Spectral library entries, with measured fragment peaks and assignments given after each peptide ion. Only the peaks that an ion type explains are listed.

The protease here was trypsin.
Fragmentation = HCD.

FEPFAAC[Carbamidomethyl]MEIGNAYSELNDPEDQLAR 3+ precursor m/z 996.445
172.072 ... 3 internal GN
175.119 ... 8 y1
217.082 ... 4 internal SE
217.134 ... 6 internal PF-28
227.103 ... 2 internal EP
228.135 ... 1 internal LN
243.109 ... 4 internal GNA
244.092 ... 1 internal DQ
245.129 ... 6 internal PF
246.156 ... 7 y2
249.123 ... 9 a2
277.118 ... 10 b2
285.156 ... 1 internal IGN
316.166 ... 12 internal PFA
330.167 ... 2 internal SEL
342.129 ... 2 internal DPE
343.161 ... 3 internal LND
359.242 ... 4 y3
374.171 ... 1 b3
387.205 ... 5 internal PFAA
414.714 ... 12 y7^2
421.120 ... 4 internal C[Carbamidomethyl]ME
470.189 ... 2 internal PEDQ
470.275 ... 3 y4-17
487.298 ... 15 y4
521.243 ... 3 b4
547.235 ... 4 internal PFAAC[Carbamidomethyl]
583.275 ... 2 internal PEDQL
592.279 ... 6 b5
602.331 ... 9 y5
663.314 ... 9 b6
731.371 ... 5 y6
810.417 ... 1 y7-18
823.344 ... 4 b7
828.421 ... 100 y7
926.425 ... 1 y8-17
936.375 ... 1 b8-18
943.448 ... 22 y8
954.386 ... 5 b8
1040.462 ... 4 y9-17
1057.490 ... 36 y9
1083.428 ... 8 b9
1170.577 ... 16 y10
1196.507 ... 6 b10
1282.599 ... 3 y11-17
1299.614 ... 9 y11
1367.580 ... 2 b12
1368.627 ... 3 y12-18
1386.650 ... 18 y12
1438.613 ... 6 b13
1439.613 ... 6 b13 iso1
1549.706 ... 6 y13
1620.748 ... 1 y14
Match probability: 99%

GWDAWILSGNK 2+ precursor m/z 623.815
147.113 ... 32 y1
159.092 ... 54 imm W
183.113 ... 6 internal LS-18
201.124 ... 26 internal LS
216.113 ... 100 a2
226.098 ... 4 b2-18
227.175 ... 5 internal IL
244.108 ... 96 b2
244.131 ... 6 y2-17
258.124 ... 14 internal AW
261.157 ... 17 y2
272.176 ... 4 internal WI-28
300.170 ... 9 internal WI
302.114 ... 5 internal WD
318.177 ... 34 y3
359.135 ... 71 b3
372.190 ... 5 internal LSGN
373.149 ... 36 internal WDA
402.180 ... 4 a4
405.209 ... 75 y4
409.228 ... 4 y7^2
430.173 ... 25 b4
500.282 ... 4 y5-18
518.294 ... 69 y5
616.245 ... 8 b5
631.377 ... 86 y6
817.458 ... 52 y7
888.496 ... 33 y8
1003.519 ... 70 y9
Match probability: 99%

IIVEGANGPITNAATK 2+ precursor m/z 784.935
147.112 ... 4 y1
199.180 ... 85 a2
201.123 ... 7 internal VE-28
213.160 ... 5 internal IV
227.175 ... 100 b2
229.118 ... 20 internal VE
248.160 ... 8 y2
286.139 ... 14 internal VEG
287.137 ... 4 internal TNA
319.198 ... 4 y3
326.243 ... 32 b3
342.200 ... 6 internal IVE
357.177 ... 5 internal VEGA
390.234 ... 6 y4
408.232 ... 7 y8^2
455.288 ... 5 b4
504.277 ... 13 y5
605.324 ... 40 y6
815.461 ... 31 y8
872.481 ... 49 y9
969.506 ... 13 y10-17
986.525 ... 44 y10
1057.559 ... 14 y11
1096.565 ... 4 y12-18
1097.562 ... 7 y12-17
1114.591 ... 71 y12
1225.619 ... 4 y13-18
1226.609 ... 7 y13-17
1243.624 ... 39 y13
1342.685 ... 25 y14
Match probability: 99%

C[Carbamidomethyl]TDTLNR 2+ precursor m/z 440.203
158.091 ... 2 y1-17
175.119 ... 25 y1
189.084 ... 4 internal TD-28
217.082 ... 5 internal TD
234.090 ... 32 a2
262.086 ... 12 b2
272.135 ... 15 y2-17
289.161 ... 20 y2
385.221 ... 3 y3-17
402.245 ... 28 y3
431.198 ... 13 p-18^2
503.293 ... 84 y4
600.310 ... 7 y5-18
601.296 ... 12 y5-17
618.319 ... 100 y5
701.353 ... 6 y6-18
719.364 ... 42 y6
Match probability: 99%

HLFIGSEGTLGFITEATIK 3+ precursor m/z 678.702
147.113 ... 43 y1
251.151 ... 35 b2
260.197 ... 19 y2
328.186 ... 39 b6^2
380.210 ... 17 b3-18
398.217 ... 18 b3
432.282 ... 18 y4
511.305 ... 22 b4
637.348 ... 23 b6-18
655.356 ... 22 b6
662.374 ... 71 y6
775.462 ... 44 y7
784.401 ... 25 b7
841.415 ... 26 b8
922.527 ... 23 y8
924.463 ... 52 b9-18
942.464 ... 42 b9
979.546 ... 100 y9
1112.578 ... 31 b11
Match probability: 99%